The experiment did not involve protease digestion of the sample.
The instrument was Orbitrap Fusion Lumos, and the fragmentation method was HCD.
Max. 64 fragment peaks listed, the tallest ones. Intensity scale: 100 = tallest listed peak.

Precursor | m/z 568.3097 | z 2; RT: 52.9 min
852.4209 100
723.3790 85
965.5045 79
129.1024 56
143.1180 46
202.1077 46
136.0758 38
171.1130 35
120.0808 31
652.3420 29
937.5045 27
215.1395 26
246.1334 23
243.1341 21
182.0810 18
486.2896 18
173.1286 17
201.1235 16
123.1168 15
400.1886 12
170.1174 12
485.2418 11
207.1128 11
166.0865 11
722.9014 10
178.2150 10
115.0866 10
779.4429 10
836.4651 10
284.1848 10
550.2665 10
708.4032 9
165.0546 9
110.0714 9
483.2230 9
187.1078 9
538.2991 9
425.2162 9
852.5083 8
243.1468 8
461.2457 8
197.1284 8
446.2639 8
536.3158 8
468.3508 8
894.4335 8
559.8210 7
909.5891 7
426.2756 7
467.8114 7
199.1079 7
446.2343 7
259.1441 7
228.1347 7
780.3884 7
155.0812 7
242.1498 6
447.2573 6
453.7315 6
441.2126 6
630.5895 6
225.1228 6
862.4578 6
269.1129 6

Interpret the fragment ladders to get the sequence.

The uncharged mass of the precursor at m/z 568.3097 (2+) is 1134.605 Da.

Stepping through the y ions from the C-terminus, beginning from water plus a proton (19.018):
y1 182.0810: +163.0632 = Y
y2 269.1129: +87.0319 = S
y3 425.2162: +156.1033 = R
y4 538.2991: +113.0829 = L/I
y5 652.3420: +114.0429 = N
y6 723.3790: +71.0370 = A
y7 852.4209: +129.0419 = E
y8 965.5045: +113.0836 = L/I
MH+ exceeds the last y ion by 170.11, corresponding to possibly A + V, or G + L/I

Result: [170.11]LEANLRSY, incomplete where a mass is shown. Leu and Ile weigh the same, so both are written L.

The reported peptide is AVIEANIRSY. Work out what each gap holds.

The gap of 170.11 is AV, calculated 170.106.
Total: 1134.603 Da calculated, 1134.605 Da from the precursor.

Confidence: very high, 99%
Fragment matches: imm Y (136.0758), a2+ (143.1180), b2+ (171.1130), y1+ (182.0810), int. IE-CO (215.1395), int. IE-H2O (225.1228), int. NI (228.1347), int. IE (243.1341), y2+ (269.1129), y3+ (425.2162), y4+ (538.2991), y5+ (652.3420), y6+ (723.3790), y7+ (852.4209), b9-NH3+ (937.5045), y8+ (965.5045)